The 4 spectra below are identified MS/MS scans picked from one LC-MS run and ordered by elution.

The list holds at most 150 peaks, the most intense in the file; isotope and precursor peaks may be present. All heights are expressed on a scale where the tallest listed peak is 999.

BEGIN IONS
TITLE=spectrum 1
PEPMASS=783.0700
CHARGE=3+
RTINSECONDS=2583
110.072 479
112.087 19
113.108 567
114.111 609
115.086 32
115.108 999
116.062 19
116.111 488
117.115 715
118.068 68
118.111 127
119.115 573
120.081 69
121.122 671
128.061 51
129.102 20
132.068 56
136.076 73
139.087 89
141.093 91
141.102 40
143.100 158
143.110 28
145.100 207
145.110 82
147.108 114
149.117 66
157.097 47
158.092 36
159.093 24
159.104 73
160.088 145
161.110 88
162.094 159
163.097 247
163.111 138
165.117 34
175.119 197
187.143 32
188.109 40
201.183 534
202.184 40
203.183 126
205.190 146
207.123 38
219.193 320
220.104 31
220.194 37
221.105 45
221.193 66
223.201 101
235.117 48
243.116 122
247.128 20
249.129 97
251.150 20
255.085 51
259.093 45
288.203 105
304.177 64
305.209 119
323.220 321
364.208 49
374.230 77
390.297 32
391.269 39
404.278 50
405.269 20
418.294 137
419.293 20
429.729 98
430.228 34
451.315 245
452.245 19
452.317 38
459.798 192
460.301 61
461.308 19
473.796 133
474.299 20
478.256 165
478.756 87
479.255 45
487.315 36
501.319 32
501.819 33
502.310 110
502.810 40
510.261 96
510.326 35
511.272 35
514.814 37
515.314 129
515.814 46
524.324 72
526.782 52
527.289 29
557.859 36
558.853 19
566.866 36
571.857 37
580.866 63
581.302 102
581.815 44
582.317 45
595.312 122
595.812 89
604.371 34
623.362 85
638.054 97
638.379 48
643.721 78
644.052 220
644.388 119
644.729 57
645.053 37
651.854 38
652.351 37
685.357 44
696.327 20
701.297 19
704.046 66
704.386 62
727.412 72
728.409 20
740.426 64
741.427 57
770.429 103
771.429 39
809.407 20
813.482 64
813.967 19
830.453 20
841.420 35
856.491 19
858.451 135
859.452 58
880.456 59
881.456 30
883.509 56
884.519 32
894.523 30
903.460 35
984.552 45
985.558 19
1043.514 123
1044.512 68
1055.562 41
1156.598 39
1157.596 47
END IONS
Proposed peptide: [+304.2054]-RHEMPPHIYAIADTAYR with an M+2 precursor
Match probability: 0.99
Assigned peaks:
imm H	110.07
imm R-NH3	112.09
reporter	113.11
reporter	114.11
reporter	115.11
reporter	116.11
reporter	117.12
reporter	118.11
reporter	119.12
reporter	121.12
imm Y	136.08
y1-NH3	158.09
y1	175.12
intact tag	305.21
b3++	364.21
b4++	429.73
b4++ isotope	430.23
b5++	478.26
b5++ isotope	478.76
b5++ 2nd isotope	479.26
y4	510.26
b6++	526.78
b7++	595.31
b7++ isotope	595.81
b8++	651.85
b8++ isotope	652.35
y6	696.33
b3	727.41
b3 isotope	728.41
y7	809.41
a4	830.45
b4-NH3	841.42
b4	858.45
b4 isotope	859.45
y8	880.46
y8 isotope	881.46
y9	1043.51
y9 isotope	1044.51
y10	1156.60
y10 isotope	1157.60

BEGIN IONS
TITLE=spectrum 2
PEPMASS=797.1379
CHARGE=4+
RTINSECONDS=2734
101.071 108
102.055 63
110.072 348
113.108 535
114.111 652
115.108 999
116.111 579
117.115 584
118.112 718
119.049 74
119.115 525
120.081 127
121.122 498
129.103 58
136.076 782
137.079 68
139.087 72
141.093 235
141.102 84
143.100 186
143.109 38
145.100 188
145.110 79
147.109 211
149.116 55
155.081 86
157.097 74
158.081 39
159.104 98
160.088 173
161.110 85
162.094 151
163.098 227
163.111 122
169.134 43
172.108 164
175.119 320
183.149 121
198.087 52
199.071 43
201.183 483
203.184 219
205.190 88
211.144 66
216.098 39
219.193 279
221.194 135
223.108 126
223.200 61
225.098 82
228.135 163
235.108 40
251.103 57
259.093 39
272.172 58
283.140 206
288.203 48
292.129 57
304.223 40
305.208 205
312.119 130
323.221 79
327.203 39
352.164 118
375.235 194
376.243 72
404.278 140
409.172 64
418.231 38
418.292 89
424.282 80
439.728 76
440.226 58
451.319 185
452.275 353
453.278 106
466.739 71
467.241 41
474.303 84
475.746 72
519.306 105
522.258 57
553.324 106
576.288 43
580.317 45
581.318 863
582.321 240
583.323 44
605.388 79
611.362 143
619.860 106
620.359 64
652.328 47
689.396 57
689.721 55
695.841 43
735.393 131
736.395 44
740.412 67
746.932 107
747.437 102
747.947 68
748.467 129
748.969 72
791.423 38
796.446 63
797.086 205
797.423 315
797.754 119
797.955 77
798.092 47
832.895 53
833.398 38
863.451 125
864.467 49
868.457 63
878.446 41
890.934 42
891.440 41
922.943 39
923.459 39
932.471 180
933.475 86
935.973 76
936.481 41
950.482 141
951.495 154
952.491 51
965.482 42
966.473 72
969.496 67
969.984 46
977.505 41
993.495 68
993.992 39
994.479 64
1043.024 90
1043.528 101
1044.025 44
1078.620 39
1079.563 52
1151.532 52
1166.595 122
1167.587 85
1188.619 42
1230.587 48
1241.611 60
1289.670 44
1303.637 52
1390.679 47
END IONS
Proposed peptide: [+304.2054]-FEPGQSYAGVVQYSHSQM[+15.9949]QEHVSLR with an M+1 precursor
Match probability: 0.95
Assigned peaks:
imm Q	101.07
imm E	102.06
imm H	110.07
reporter	113.11
reporter	114.11
reporter	115.11
reporter	116.11
reporter	117.12
reporter	118.11
reporter	119.12
reporter	121.12
imm Y	136.08
imm Y isotope	137.08
y1	175.12
int AGV	228.14
int PGQ	283.14
y2	288.20
int YAG	292.13
int VVQ	327.20
y3	375.24
a1	424.28
b1	452.28
b1 isotope	453.28
y4	474.30
a2	553.32
b2	581.32
b2 isotope	582.32
b2 2nd isotope	583.32
y5	611.36
b4	735.39
b4 isotope	736.40
y6	740.41
b5	863.45
y7	868.46
y15-CH4SO++	890.93
y15-CH4SO++ isotope	891.44
y15++	922.94
b6-H2O	932.47
b6-H2O isotope	933.48
b6	950.48
y8-CH4SO	951.50
y8-CH4SO isotope	952.49
b23+++	966.47
y9-CH4SO	1079.56
b8-H2O	1166.60
y10	1230.59
b9	1241.61
y12-CH4SO	1390.68

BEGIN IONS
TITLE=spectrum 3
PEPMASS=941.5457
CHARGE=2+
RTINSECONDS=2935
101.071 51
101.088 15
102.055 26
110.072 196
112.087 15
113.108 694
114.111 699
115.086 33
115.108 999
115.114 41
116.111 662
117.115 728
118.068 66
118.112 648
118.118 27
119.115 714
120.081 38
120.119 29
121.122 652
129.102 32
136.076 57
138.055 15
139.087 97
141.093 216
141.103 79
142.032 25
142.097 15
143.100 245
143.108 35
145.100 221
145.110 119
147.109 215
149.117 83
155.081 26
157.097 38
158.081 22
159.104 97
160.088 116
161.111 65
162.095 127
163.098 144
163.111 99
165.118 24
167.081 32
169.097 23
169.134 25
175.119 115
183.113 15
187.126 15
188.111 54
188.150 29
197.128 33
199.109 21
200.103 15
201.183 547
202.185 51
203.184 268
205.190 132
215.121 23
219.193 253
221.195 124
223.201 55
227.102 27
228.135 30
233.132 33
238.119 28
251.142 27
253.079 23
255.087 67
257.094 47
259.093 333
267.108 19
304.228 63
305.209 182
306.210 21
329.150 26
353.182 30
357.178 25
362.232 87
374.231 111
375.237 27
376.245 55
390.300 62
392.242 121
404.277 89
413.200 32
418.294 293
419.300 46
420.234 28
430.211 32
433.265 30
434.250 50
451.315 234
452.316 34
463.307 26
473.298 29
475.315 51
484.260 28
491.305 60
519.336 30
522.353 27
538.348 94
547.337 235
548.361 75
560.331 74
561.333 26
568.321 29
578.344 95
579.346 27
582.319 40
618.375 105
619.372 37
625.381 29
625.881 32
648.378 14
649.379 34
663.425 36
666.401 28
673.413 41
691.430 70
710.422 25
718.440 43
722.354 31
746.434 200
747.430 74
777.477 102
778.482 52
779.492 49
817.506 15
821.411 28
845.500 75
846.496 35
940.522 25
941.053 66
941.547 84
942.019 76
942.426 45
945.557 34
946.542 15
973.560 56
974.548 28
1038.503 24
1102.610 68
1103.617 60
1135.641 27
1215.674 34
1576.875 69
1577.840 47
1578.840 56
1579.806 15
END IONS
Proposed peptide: [+304.2054]-LEAQVQELQSK[+304.2054] with an M+1 precursor
Match probability: 0.99
Assigned peaks:
imm Q	101.07
imm E	102.06
reporter	113.11
reporter	114.11
reporter	115.11
reporter	115.11
reporter	116.11
reporter	117.12
reporter	118.11
reporter	118.12
reporter	119.12
reporter	120.12
reporter	121.12
intact tag	305.21
intact tag isotope	306.21
a1	390.30
b1	418.29
b1 isotope	419.30
y1	451.32
y1 isotope	452.32
a2	519.34
y2	538.35
b2	547.34
b3	618.38
y3-NH3	649.38
y3	666.40
a4	718.44
b4	746.43
b4 isotope	747.43
a5	817.51
b5	845.50
b5 isotope	846.50
a6	945.56
b6	973.56
b7	1102.61
b7 isotope	1103.62
y7	1135.64
b8	1215.67

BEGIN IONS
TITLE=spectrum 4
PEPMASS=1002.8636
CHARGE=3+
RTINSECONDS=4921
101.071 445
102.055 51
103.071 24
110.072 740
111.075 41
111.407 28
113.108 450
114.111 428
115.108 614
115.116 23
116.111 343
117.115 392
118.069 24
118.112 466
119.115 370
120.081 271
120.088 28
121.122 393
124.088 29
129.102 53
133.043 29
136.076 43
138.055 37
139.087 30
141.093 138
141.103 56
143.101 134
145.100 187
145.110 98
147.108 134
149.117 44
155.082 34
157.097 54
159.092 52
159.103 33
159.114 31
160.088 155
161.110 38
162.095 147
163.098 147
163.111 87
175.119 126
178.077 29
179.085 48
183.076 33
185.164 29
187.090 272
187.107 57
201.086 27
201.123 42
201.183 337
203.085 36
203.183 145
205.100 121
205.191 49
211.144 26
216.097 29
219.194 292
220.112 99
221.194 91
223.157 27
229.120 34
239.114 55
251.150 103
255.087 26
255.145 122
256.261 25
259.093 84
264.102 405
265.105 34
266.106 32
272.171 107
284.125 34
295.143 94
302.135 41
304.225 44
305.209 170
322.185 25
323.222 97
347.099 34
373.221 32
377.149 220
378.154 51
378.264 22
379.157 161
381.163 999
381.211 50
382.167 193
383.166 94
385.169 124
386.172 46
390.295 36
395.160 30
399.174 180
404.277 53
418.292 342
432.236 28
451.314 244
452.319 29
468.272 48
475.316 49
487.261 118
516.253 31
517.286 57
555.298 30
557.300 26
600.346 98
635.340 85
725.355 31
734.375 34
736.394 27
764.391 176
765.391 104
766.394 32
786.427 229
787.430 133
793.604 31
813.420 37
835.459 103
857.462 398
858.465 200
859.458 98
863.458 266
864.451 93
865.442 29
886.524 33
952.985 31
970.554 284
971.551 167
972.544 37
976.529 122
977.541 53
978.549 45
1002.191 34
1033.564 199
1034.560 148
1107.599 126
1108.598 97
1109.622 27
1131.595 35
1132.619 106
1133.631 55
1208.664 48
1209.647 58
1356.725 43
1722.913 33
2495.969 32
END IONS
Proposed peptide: [+304.2054]-LGC[+57.0215]EVLGVSVDSQFTHLAWINTPR with an M+3 precursor
Match probability: 0.98
Assigned peaks:
imm Q	101.07
imm E	102.06
imm H	110.07
imm H isotope	111.08
reporter	113.11
reporter	114.11
reporter	115.11
reporter	115.12
reporter	116.11
reporter	117.12
reporter	118.11
reporter	119.12
reporter	121.12
imm C(cam)	133.04
imm W	159.09
y1	175.12
y2-NH3	255.15
y2	272.17
int SVD-H2O	284.13
int SVD	302.14
int HLA	322.19
int GC[+57.0215]E	347.10
y3	373.22
a1	390.30
b1	418.29
b2	475.32
y4	487.26
y5	600.35
b3	635.34
a4	736.39
b4	764.39
b4 isotope	765.39
b4 2nd isotope	766.39
y6	786.43
y6 isotope	787.43
a5	835.46
y7	857.46
y7 isotope	858.47
b5	863.46
y8	970.55
y8 isotope	971.55
b6	976.53
b6 isotope	977.54
b6 2nd isotope	978.55
b7	1033.56
b7 isotope	1034.56
y9	1107.60
y9 isotope	1108.60
b8	1132.62
b8 isotope	1133.63
y10	1208.66

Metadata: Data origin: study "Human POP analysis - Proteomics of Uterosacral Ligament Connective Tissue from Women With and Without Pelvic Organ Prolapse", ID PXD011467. The sample under study is from Homo sapiens. Experimental condition: material: uterosacral ligament connective tissue. Digestion enzyme: trypsin. The mass spectrometer used for acquisition was Q Exactive.